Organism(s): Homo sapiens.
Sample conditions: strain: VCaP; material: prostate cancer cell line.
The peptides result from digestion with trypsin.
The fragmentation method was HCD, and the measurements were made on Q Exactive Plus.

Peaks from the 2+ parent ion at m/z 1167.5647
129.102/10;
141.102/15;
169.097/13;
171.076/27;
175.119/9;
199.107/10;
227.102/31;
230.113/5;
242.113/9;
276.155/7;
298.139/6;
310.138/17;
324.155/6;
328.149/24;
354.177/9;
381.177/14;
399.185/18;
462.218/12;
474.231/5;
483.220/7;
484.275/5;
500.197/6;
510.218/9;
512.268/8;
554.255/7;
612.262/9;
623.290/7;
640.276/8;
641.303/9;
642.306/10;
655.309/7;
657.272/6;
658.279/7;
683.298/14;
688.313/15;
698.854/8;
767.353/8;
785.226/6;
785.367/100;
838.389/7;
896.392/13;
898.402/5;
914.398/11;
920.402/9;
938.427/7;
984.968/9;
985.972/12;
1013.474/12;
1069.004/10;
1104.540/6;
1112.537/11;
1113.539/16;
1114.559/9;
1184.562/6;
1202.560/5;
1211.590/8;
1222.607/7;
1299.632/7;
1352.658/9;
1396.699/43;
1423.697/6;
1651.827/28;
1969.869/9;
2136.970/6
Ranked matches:
  APAGQEEPGTPPSSPLSAEQLDR, 0.90
Modifications: none | Chemical formula: C98H156N28O38 | Matched intensity: 23% | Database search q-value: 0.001 | Protein match: Uracil-DNA glycosylase (UNG, P13051) | Species: Homo sapiens | Stretches of unproven order: A1-P2, A3-E6, P8-T10, P11-D22
Ions assigned:
129.102/10 [?];
141.102/15 [a2];
169.097/13 [b2];
171.076/27 [?];
175.119/9 [y1];
199.107/10 [?];
227.102/31 [?];
230.113/5 [?];
242.113/9 [?];
276.155/7 [?];
298.139/6 [?];
310.138/17 [?];
324.155/6 [?];
328.149/24 [?];
354.177/9 [int. PAGQ];
381.177/14 [?];
399.185/18 [?];
462.218/12 [?];
474.231/5 [?];
483.220/7 [int. PAGQE];
484.275/5 [?];
500.197/6 [?];
510.218/9 [?];
512.268/8 [?];
554.255/7 [b6];
612.262/9 [int. PAGQEE];
623.290/7 [?];
640.276/8 [?];
641.303/9 [?];
642.306/10 [?];
655.309/7 [?];
657.272/6 [?];
658.279/7 [?];
683.298/14 [b7];
688.313/15 [?];
698.854/8 [y13++];
767.353/8 [?];
785.226/6 [?];
785.367/100 [?];
838.389/7 [?];
896.392/13 [?];
898.402/5 [?];
914.398/11 [?];
920.402/9 [b10-H2O];
938.427/7 [b10];
984.968/9 [?];
985.972/12 [?];
1013.474/12 [?];
1069.004/10 [?];
1104.540/6 [?];
1112.537/11 [?];
1113.539/16 [?];
1114.559/9 [?];
1184.562/6 [?];
1202.560/5 [?];
1211.590/8 [?];
1222.607/7 [?];
1299.632/7 [?];
1352.658/9 [?];
1396.699/43 [y13];
1423.697/6 [?];
1651.827/28 [y16];
1969.869/9 [?];
2136.970/6 [?]